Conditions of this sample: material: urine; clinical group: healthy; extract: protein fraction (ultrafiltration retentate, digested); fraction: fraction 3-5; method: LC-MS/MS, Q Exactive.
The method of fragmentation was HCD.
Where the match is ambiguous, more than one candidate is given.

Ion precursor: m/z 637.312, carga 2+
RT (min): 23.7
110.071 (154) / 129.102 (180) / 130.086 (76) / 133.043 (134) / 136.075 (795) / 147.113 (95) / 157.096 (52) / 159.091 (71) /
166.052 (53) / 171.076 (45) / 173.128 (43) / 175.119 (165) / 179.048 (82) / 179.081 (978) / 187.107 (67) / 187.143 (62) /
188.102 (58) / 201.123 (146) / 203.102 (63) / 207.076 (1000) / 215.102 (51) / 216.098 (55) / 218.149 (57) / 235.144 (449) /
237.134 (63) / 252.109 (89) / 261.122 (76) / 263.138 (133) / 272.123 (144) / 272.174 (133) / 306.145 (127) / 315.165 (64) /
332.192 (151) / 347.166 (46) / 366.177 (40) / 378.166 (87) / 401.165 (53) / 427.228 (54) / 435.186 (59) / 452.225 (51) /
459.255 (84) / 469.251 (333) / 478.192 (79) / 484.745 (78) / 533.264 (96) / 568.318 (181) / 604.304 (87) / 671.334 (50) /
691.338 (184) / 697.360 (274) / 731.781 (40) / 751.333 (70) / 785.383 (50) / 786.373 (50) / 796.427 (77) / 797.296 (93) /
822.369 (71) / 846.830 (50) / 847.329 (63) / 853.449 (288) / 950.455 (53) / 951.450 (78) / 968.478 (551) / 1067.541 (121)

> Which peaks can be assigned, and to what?
y1 (147.11), y2 (218.15), y3 (332.19), y4 (469.25), y5 (568.32), y6 (697.36), y7 (796.43), y8 (853.45), y8^2+ (427.23), y9 (968.48), y9^2+ (484.75), y10 (1067.54), b1 (207.08), b2 (306.15), b4 (478.19), y1-H2O (129.10), y1-NH3 (130.09), y2-NH3 (201.12), y3-NH3 (315.17), y4-NH3 (452.23), y9-NH3 (951.45), a1 (179.08), int(GV) (157.10), int(VD-CO) (187.11), int(VD) (215.10), int(VH) (237.13), int(HN) (252.11), int(VDG) (272.12), int(EVH) (366.18), int(DGVE) (401.17), H immonium (110.07), Y immonium (136.08)

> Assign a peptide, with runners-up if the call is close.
{"(+43.01)-YVDGVEVHNAK": 0.99}
Another precursor seems to contribute: DIQM(+15.99)TQSPSTLSASVGDR (3+), giving y1 (175.12), y3 (347.17), y5 (533.26), y6 (604.30), y7 (691.34)